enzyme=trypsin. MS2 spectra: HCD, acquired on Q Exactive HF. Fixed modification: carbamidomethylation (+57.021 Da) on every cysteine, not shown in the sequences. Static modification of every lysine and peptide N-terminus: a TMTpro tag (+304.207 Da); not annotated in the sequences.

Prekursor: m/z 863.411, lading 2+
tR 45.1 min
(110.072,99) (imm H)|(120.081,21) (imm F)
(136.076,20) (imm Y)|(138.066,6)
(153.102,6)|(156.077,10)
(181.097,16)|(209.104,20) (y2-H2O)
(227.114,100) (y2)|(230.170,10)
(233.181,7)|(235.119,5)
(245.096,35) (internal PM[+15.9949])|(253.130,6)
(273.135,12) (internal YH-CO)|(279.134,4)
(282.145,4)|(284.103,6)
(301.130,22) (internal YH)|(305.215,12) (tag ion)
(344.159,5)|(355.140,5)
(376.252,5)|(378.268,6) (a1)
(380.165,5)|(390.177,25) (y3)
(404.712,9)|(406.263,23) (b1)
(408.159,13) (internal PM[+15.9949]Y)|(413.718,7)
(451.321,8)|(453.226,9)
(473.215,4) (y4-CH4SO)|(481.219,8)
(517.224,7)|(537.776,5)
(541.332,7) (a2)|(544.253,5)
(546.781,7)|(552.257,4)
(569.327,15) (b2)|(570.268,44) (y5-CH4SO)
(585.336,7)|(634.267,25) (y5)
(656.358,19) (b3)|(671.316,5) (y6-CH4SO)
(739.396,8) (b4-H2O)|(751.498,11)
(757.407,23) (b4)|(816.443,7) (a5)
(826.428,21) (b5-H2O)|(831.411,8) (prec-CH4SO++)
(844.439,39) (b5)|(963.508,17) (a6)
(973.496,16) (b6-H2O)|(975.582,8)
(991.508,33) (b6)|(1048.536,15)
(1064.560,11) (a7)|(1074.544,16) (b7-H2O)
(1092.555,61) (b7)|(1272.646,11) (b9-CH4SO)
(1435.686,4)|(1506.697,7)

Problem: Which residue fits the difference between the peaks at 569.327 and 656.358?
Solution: Observed 87.031, residue mass 87.032, matched to serine (S).

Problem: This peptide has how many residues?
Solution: 12 residues long.

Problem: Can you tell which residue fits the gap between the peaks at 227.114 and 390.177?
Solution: It works out to 163.063, which fits tyrosine (Y) (residue mass 163.063).

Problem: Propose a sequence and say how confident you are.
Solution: TYSTSFTPM[+15.9949]YHA [0.99]

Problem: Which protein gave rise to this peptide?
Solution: Glutathione reductase, mitochondrial (GSR, P00390), residues 442 to 453.

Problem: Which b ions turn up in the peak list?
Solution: b1, b2, b3, b4, b5, b6 and b7.